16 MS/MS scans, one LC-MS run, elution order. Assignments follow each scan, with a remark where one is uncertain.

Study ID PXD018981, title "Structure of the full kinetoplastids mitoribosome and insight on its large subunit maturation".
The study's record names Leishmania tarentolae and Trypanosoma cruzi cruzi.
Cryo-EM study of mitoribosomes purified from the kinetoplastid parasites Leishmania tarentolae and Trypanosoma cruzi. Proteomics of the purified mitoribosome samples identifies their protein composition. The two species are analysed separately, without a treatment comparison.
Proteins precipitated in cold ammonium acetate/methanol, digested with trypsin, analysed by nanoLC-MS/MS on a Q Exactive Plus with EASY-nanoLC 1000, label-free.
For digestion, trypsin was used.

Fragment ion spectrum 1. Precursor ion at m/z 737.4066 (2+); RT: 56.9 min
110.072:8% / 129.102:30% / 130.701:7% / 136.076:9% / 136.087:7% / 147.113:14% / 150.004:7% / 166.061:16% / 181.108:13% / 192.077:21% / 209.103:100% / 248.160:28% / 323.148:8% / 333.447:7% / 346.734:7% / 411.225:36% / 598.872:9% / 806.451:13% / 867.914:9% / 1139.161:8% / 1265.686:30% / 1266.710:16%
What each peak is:
147.113 y1 +K
248.160 y2 +T
411.225 y3 +Y
209.103 b2 +AH
323.148 b4 +GG
806.451 b8
129.102 y1-H2O
181.108 a2
110.072 immonium H
136.076 immonium Y
First choice: AHGGKELIGTVYTK
Match probability: 90%
Lower-ranked matches: nothing close
PTMs: none
Matched intensity: 64%
Backbone bonds with an ion: 6 of 13
Organism: Leishmania tarentolae
Neutral mass: 1472.799 Da

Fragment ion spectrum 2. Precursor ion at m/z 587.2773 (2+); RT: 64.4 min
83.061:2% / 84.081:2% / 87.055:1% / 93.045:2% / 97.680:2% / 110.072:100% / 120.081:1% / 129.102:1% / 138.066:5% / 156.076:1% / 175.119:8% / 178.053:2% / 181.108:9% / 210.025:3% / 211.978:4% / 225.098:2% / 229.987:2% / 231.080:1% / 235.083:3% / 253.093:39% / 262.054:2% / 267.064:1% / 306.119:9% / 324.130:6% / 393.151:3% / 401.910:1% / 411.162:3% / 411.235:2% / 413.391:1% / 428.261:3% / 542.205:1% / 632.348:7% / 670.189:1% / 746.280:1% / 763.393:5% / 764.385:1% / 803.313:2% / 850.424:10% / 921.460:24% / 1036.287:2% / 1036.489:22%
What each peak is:
175.119 y1 +R
428.261 y4 +GPV
632.348 y6 +GF
763.393 y7 +M
850.424 y8 +S
921.460 y9 +A
1036.489 y10 +D
253.093 b2 +HD
324.130 b3 +A
411.162 b4 +S
542.205 b5 +M
803.313 b8 +GFG
411.235 y4-NH3
235.083 b2-H2O
306.119 b3-H2O
393.151 b4-H2O
225.098 a2
110.072 immonium H
120.081 immonium F
First choice: HDASMGFGPVR
Match probability: 99%
Lower-ranked matches: nothing close
PTMs: none
Matched intensity: 84%
Backbone bonds with an ion: 8 of 10
Organism: Leishmania tarentolae
Neutral mass: 1172.540 Da

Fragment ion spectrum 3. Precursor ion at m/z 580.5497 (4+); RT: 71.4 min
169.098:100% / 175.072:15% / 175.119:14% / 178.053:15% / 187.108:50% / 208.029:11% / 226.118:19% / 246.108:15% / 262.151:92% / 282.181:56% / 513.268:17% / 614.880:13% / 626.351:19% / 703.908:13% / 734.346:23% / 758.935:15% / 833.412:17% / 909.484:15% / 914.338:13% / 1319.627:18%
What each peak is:
175.119 y1 +R
262.151 y2 +S
734.346 y6
833.412 y7 +V
187.108 b2 +VS
513.268 b6
626.351 b7 +L
169.098 b2-H2O
226.118 b3-H2O
175.072 internal SS
246.108 internal SGT
282.181 internal PAL
First choice: VSGTPALLSSSDAATKVKDNDSR
Match probability: 90%
Lower-ranked matches: nothing close
PTMs: none
Matched intensity: 80%
Backbone bonds with an ion: 7 of 22
Organism: Leishmania tarentolae
Neutral mass: 2318.170 Da

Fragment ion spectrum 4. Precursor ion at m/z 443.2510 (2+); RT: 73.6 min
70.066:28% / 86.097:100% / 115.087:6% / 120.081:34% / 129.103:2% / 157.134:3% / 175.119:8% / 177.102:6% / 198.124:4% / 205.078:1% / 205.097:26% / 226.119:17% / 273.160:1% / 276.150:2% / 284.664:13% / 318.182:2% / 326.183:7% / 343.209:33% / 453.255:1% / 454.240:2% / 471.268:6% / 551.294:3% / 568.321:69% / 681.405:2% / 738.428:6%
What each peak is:
175.119 y1 +R
343.209 y3 +PA
471.268 y4 +Q
568.321 y5 +P
284.664 y5^2
681.405 y6 +L
738.428 y7 +G
205.097 b2 +FG
318.182 b3 +L
326.183 y3-NH3
453.255 y4-H2O
454.240 y4-NH3
551.294 y5-NH3
276.150 y5-NH3^2
177.102 a2
198.124 internal PQ-CO
226.119 internal PQ
70.066 immonium P
86.097 immonium L/I
120.081 immonium F
First choice: FGLPQPAR
Match probability: 99%
Lower-ranked matches: nothing close
PTMs: none
Matched intensity: 96%
Backbone bonds with an ion: 6 of 7
Neutral mass: 884.487 Da

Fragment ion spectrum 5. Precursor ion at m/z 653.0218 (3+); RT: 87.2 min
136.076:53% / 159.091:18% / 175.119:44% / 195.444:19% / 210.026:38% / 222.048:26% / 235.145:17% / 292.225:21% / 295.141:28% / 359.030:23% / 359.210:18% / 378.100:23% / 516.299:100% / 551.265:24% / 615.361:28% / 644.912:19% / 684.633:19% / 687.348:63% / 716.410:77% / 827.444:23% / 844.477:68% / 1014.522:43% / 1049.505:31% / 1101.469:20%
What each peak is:
175.119 y1 +R
516.299 y4 +PMI
615.361 y5 +V
716.410 y6 +T
844.477 y7 +Q
1014.522 b11
827.444 y7-NH3
First choice: KLAADSVGGSQVQTVPMIR
Match probability: 90%
Lower-ranked matches: nothing close
PTMs: none
Matched intensity: 45%
Backbone bonds with an ion: 6 of 18
Organism: Leishmania tarentolae
Neutral mass: 1956.044 Da

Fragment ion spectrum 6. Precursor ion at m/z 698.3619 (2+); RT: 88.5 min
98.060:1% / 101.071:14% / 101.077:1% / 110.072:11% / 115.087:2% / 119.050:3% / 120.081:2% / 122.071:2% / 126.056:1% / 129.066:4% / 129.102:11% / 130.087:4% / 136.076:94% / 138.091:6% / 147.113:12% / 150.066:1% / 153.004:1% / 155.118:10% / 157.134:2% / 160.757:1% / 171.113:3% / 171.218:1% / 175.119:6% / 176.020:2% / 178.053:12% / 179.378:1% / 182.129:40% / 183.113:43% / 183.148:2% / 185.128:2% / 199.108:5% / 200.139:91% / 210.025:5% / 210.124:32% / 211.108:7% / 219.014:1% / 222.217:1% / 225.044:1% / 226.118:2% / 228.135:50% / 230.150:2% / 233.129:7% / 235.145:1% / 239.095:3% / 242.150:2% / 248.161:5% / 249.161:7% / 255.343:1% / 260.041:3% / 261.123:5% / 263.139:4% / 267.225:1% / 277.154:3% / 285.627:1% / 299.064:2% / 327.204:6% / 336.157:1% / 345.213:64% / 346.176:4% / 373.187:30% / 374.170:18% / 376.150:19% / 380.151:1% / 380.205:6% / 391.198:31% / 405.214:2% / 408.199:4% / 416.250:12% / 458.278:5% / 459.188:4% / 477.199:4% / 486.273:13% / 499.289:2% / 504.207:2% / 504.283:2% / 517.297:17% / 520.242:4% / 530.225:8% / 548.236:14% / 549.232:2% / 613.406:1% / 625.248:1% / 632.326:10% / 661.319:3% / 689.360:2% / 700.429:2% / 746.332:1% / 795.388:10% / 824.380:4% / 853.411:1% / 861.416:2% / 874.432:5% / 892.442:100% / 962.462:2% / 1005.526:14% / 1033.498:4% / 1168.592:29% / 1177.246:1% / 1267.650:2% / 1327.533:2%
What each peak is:
147.113 y1 +K
248.161 y2 +T
345.213 y3 +P
416.250 y4 +A
517.297 y5 +T
632.326 y6 +D
795.388 y7 +Y
892.442 y8 +P
1005.526 y9 +L
1168.592 y10 +Y
1267.650 y11 +V
228.135 b2 +QV
391.198 b3 +Y
504.283 b4 +L
129.102 y1-H2O
130.087 y1-NH3
230.150 y2-H2O
327.204 y3-H2O
499.289 y5-H2O
874.432 y8-H2O
210.124 b2-H2O
211.108 b2-NH3
373.187 b3-H2O
374.170 b3-NH3
486.273 b4-H2O
861.416 b7-H2O
962.462 b8-H2O
1033.498 b9-H2O
101.071 a1
200.139 a2
689.360 prec-H2O^2
171.113 internal PT-CO
199.108 internal PT
233.129 internal PY-CO
235.145 internal VY-CO
249.161 internal YL-CO
261.123 internal PY
263.139 internal VY
277.154 internal YL
376.150 internal PYD
477.199 internal PYDT
548.236 internal PYDTA
136.076 immonium Y
First choice: QVYLPYDTAPTK
Match probability: 99%
Lower-ranked matches: nothing close
PTMs: none
Matched intensity: 76%
Backbone bonds with an ion: 11 of 11
Organism: Leishmania tarentolae
Neutral mass: 1394.709 Da

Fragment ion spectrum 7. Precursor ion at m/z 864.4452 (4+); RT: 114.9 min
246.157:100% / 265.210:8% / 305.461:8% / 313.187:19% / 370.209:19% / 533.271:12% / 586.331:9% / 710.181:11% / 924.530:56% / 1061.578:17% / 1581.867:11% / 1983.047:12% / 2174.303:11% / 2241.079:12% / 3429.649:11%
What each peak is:
246.157 y2 +AR
586.331 y5 +KPD
924.530 y8 +PLQ
1061.578 y9 +H
2241.079 y19
313.187 b3 +LAQ
370.209 internal PSGK
533.271 internal PSGKY
First choice: LAQPSGKYPSGKFTQMMEAVEIHPLQKPDAR
Match probability: 60%
Lower-ranked matches: nothing close
Neutral mass: 3453.752 Da

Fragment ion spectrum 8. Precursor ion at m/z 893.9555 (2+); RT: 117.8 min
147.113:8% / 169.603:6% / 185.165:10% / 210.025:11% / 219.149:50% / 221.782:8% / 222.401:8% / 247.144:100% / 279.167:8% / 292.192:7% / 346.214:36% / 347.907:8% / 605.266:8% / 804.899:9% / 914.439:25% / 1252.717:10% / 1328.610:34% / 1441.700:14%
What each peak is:
147.113 y1 +K
914.439 y8
1328.610 y12
1441.700 y13 +I
247.144 b2 +VF
346.214 b3 +V
219.149 a2
First choice: VFVIGEEVGQYQGAYK
Match probability: 90%
Lower-ranked matches: nothing close
PTMs: none
Matched intensity: 74%
Backbone bonds with an ion: 5 of 15
Organism: Leishmania tarentolae
Neutral mass: 1785.896 Da

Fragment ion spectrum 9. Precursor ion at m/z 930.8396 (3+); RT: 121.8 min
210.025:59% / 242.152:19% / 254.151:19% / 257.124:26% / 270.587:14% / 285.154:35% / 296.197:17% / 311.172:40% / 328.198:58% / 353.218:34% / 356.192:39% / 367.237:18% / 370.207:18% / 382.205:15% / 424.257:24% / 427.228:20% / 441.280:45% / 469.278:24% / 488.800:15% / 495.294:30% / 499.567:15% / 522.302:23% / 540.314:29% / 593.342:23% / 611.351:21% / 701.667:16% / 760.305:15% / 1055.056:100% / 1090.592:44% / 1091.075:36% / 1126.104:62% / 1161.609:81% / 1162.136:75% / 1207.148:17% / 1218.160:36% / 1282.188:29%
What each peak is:
1055.056 y19^2
1090.592 y20^2 +A
1126.104 y21^2 +A
1161.609 y22^2 +A
1218.160 y23^2 +L
1282.188 y25^2 +GA
285.154 b4
356.192 b5 +A
469.278 b6 +L
540.314 b7 +A
611.351 b8 +A
522.302 b7-H2O
593.342 b8-H2O
328.198 a5
441.280 a6
242.152 internal GAL
257.124 internal QQ
311.172 internal AAAP
First choice: AGVGALAAAPEAGQQQPSNALLPYALRR
Match probability: 90%
Lower-ranked matches: nothing close
PTMs: none
Matched intensity: 62%
Backbone bonds with an ion: 7 of 27
Organism: Leishmania tarentolae
Neutral mass: 2789.497 Da

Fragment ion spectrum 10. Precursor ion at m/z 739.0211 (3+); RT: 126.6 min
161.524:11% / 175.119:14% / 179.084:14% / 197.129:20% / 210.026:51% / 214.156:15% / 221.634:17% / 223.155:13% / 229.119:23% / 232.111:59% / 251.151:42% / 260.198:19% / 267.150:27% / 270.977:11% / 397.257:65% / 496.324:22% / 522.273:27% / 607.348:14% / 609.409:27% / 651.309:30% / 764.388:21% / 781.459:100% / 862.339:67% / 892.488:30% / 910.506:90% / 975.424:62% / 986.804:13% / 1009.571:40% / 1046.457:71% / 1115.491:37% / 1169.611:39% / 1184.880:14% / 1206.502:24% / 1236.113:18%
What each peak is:
260.198 y2 +IK
397.257 y3 +H
496.324 y4 +V
609.409 y5 +L
781.459 y7 +GD
910.506 y8 +E
1009.571 y9 +V
1169.611 y10 +C(cam)
862.339 b7
975.424 b8 +L
1046.457 b9 +A
1206.502 b10 +C(cam)
892.488 y8-H2O
267.150 a2
223.155 internal HI-CO
229.119 internal DL
251.151 internal HI
First choice: FFAHDEDLAC(cam)VEGDLVHIK
Match probability: 99%
Lower-ranked matches: nothing close
PTMs: carbamidomethylation on C10
Matched intensity: 66%
Backbone bonds with an ion: 10 of 18
Neutral mass: 2214.041 Da

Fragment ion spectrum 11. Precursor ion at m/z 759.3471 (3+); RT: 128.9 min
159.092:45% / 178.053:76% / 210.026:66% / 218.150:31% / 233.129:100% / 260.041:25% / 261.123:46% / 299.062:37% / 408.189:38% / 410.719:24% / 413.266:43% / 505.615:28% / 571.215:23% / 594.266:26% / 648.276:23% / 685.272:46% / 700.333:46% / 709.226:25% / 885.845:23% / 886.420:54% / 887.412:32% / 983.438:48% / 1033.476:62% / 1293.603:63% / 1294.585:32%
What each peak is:
218.150 y2 +AK
700.333 y6
886.420 y7 +W
1033.476 y8 +F
1293.603 y10 +PY
685.272 b6
983.438 b9 +LNA
408.189 internal PYF
159.092 immonium W
First choice: NTHAM(ox)NLNAPYFWSYMTAK
Match probability: 90%
Lower-ranked matches: nothing close
PTMs: oxidation on M5
Matched intensity: 41%
Backbone bonds with an ion: 6 of 18
Organism: Leishmania tarentolae
Neutral mass: 2275.019 Da

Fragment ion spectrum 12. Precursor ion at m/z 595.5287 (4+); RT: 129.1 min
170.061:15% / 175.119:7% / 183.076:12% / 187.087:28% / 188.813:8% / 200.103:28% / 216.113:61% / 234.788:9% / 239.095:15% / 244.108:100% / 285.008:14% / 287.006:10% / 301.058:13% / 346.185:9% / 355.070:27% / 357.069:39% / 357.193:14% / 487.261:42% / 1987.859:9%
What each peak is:
175.119 y1 +R
487.261 y5
244.108 b2 +GW
357.193 b3 +L
216.113 a2
200.103 internal AQ
First choice: GWLAQWYEDESRYAHPASGR
Match probability: 60%
Lower-ranked matches: nothing close
Neutral mass: 2378.086 Da

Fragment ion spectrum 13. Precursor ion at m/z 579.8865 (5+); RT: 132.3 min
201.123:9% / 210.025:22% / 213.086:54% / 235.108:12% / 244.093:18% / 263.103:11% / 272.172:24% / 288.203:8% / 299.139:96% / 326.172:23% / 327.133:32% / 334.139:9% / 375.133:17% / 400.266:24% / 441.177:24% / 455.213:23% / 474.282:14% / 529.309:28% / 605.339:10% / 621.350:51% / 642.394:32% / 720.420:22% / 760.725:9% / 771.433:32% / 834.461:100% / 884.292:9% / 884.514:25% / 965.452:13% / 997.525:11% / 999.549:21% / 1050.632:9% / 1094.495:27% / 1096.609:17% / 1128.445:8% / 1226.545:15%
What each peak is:
272.172 y2 +PR
400.266 y3 +K
529.309 y4 +E
642.394 y5 +L
771.433 y6 +E
884.514 y7 +L
999.549 y8 +D
1096.609 y9 +P
605.339 y10^2 +L
965.452 b8
1094.495 b9 +E
326.172 internal LPD
334.139 internal DFA
375.133 internal MQD
455.213 internal PDLE
First choice: TGPFDRQYEMQDFALPDLELEKPR
Match probability: 90%
Lower-ranked matches: nothing close
PTMs: none
Matched intensity: 38%
Backbone bonds with an ion: 11 of 23
Organism: Leishmania tarentolae
Neutral mass: 2894.396 Da
Another precursor seems to contribute: YYNVFWIR, 2+, precursor 580.80. Ions: y2 288.203, b2 327.133, b3 441.177, y3 474.282, y4 621.350, y5 720.420, y6 834.461, y7 997.525

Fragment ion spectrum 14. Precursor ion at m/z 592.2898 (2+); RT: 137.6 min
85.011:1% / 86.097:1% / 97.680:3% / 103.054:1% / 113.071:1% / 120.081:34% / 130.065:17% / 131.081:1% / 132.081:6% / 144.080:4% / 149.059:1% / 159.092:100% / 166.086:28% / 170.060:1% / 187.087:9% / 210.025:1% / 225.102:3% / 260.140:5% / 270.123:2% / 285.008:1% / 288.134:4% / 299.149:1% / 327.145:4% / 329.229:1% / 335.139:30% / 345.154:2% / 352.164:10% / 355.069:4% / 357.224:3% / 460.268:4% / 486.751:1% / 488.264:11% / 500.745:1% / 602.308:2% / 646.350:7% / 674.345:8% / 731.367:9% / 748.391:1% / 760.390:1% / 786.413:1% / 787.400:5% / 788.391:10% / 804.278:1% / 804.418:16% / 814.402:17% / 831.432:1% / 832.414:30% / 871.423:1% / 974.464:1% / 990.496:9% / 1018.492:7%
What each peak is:
166.086 y1 +F
352.164 y2 +W
357.224 b3 +RSL
488.264 b4 +M
674.345 b5 +W
731.367 b6 +G
832.414 b7 +T
1018.492 b8 +W
814.402 b7-H2O
500.745 b8-H2O^2
329.229 a3
460.268 a4
646.350 a5
804.418 a7
990.496 a8
260.140 internal TW-CO
270.123 internal TW-H2O
288.134 internal TW
327.145 internal WGT-H2O
345.154 internal WGT
86.097 immonium L/I
120.081 immonium F
159.092 immonium W
First choice: RSLMWGTWF
Match probability: 99%
Lower-ranked matches: nothing close
PTMs: none
Matched intensity: 73%
Backbone bonds with an ion: 6 of 8
Organism: Leishmania tarentolae
Neutral mass: 1182.565 Da

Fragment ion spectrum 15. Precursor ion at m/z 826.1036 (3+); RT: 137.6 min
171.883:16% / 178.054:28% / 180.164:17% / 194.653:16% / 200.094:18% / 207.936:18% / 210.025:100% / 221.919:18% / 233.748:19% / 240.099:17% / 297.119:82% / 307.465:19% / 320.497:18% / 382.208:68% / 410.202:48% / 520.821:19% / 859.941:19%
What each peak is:
240.099 b2 +(pyro)-QQ
297.119 b3 +G
410.202 b4 +L
382.208 a4
First choice: (pyro)-QQGLLDLFERQPQFPAIHIDK
Match probability: 60%
Lower-ranked matches: nothing close
Neutral mass: 2475.289 Da

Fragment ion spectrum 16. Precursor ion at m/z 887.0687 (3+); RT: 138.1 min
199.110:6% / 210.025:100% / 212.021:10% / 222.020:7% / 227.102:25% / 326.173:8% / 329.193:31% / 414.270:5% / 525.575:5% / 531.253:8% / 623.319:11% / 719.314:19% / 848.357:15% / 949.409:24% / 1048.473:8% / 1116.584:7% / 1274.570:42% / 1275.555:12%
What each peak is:
329.193 y3 +GPR
531.253 y5 +SD
719.314 y7 +GM
848.357 y8 +E
949.409 y9 +T
1048.473 y10 +V
1274.570 y12 +PE
199.110 internal PE-CO
227.102 internal PE
326.173 internal PEV
First choice: LSNMSFQVAEMFPEVTEGMSDGPR
Match probability: 90%
Lower-ranked matches: nothing close
PTMs: none
Matched intensity: 54%
Backbone bonds with an ion: 7 of 23
Organism: Leishmania tarentolae
Neutral mass: 2658.184 Da